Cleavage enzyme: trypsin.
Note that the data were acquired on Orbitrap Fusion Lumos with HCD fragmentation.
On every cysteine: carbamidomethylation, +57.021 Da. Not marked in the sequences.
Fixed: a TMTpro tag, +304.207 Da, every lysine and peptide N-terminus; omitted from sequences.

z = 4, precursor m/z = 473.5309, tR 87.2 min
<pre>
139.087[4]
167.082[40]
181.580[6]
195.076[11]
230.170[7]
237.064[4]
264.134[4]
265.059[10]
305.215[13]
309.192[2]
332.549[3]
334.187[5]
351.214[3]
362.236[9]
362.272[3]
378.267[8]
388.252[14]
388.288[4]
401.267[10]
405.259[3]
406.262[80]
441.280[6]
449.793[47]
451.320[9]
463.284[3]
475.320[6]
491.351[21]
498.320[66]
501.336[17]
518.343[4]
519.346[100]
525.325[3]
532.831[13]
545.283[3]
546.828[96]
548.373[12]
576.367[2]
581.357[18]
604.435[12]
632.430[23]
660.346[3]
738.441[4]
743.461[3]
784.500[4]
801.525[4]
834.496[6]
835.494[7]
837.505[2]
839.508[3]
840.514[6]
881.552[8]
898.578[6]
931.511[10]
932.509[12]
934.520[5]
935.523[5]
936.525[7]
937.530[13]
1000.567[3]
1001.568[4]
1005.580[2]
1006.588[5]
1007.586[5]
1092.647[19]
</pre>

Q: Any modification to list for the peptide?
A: Yep: phosphorylation on S5.

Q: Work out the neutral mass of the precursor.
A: Take the m/z, subtract 1.00728, multiply what remains by 4, and you get 1890.094 Da.

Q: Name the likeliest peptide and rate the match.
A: TLIPS[Phospho]PPPRPK [high]

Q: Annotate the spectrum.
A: int(PS[Phospho]-CO) at 237.064; int(PS[Phospho]) at 265.059; whole tag at 305.215; y6^3 at 332.549; int(PPR) at 351.214; a1 at 378.267; y4^2 at 401.267; b1 at 406.262; y5-NH3^2 at 441.280; y5^2 at 449.793; y1 at 451.320; a2 at 491.351; y6^2 at 498.320; b2-H2O at 501.336; b2 at 519.346; y7-H3PO4^2 at 532.831; y2 at 548.373; y8-H3PO4^2 at 581.357; a3 at 604.435; b3 at 632.430; y4-NH3 at 784.500; y4 at 801.525; y5-NH3 at 881.552; y5 at 898.578